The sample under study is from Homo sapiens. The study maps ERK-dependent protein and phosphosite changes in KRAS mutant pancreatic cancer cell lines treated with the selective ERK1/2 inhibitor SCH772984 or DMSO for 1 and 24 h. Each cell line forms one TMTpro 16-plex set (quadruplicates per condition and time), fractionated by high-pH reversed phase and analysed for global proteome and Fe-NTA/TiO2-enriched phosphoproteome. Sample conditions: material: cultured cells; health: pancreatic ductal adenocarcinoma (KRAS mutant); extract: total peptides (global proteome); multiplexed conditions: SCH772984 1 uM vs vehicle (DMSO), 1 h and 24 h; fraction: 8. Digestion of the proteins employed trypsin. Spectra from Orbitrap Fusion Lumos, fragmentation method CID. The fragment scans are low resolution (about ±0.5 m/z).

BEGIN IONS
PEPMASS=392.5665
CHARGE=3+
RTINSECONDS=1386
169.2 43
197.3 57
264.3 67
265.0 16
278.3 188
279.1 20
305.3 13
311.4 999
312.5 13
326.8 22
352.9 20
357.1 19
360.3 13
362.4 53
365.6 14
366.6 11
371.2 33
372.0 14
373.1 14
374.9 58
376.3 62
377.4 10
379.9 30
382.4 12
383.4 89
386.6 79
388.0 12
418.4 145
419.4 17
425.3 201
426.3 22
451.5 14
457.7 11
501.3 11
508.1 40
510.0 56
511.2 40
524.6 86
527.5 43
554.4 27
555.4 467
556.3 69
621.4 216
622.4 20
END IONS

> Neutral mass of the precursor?
From (m/z − 1.00728) × 3 we get 1174.678 Da.

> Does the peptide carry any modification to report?
Yes, modified as follows: a TMTpro tag on the N-terminus.

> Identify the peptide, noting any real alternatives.
[TMTpro]-LHPVYSR (99%)

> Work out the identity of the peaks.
{"y5++": 311.4, "b2+": 555.4, "y5+": 621.4, "y3+": 425.3, "b2++": 278.3, "b1+": 418.4, "b2+ isotope": 556.3, "b4++": 376.3, "a2+": 527.5, "y6++": 379.9, "b3++": 326.8, "y3+ isotope": 426.3, "y5+ isotope": 622.4, "b1+ isotope": 419.4}